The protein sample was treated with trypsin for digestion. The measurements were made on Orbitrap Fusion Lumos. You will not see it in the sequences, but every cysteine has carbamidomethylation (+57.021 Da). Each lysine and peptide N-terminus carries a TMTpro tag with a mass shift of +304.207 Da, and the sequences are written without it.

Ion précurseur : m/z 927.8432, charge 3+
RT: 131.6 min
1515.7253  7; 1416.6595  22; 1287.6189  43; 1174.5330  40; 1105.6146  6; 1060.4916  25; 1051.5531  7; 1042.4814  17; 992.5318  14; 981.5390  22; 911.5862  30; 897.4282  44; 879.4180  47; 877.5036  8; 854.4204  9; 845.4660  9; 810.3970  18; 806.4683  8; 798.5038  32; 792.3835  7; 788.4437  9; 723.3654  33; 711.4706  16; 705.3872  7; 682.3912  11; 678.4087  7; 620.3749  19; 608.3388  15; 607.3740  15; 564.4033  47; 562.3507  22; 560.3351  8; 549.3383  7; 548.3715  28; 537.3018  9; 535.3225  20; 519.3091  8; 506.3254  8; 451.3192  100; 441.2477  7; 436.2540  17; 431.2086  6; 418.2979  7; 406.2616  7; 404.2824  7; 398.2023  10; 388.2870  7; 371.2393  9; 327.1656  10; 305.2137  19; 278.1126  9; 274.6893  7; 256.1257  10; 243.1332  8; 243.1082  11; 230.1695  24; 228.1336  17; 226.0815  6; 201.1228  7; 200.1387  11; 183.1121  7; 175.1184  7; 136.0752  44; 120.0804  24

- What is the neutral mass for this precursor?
  Computed: 2780.508 Da. Method: (m/z − 1.00728) × 3.

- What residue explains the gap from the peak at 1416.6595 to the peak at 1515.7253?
  The gap equals 99.0658 and corresponds to valine (V), which has a residue mass of 99.0684.

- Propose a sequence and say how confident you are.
  TMADSSYNLEVQNILSFLK
Estimated confidence: high

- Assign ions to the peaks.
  [(120.0804, "Imm-F"), (136.0752, "Imm-Y"), (183.1121, "internal-LS-H2O"), (200.1387, "internal-NL-CO"), (201.1228, "internal-LS"), (228.1336, "internal-NL"), (243.1082, "internal-QN"), (243.1332, "internal-LE"), (278.1126, "internal-YN"), (305.2137, "whole tag"), (406.2616, "b1"), (451.3192, "y1"), (537.3018, "b2"), (564.4033, "y2"), (608.3388, "b3"), (711.4706, "y3"), (723.3654, "b4"), (792.3835, "b5-H2O"), (798.5038, "y4"), (810.3970, "b5"), (879.4180, "b6-H2O"), (897.4282, "b6"), (911.5862, "y5"), (1042.4814, "b7-H2O"), (1060.4916, "b7"), (1174.5330, "b8"), (1287.6189, "b9"), (1416.6595, "b10"), (1515.7253, "b11")]

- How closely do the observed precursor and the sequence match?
  Referenced to the computed m/z of 927.8378, the error is +5.8 ppm.

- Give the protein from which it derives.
  Fermitin family homolog 2 (Fermt2, Q8CIB5), residues 479 to 497.

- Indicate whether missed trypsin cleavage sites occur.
  No.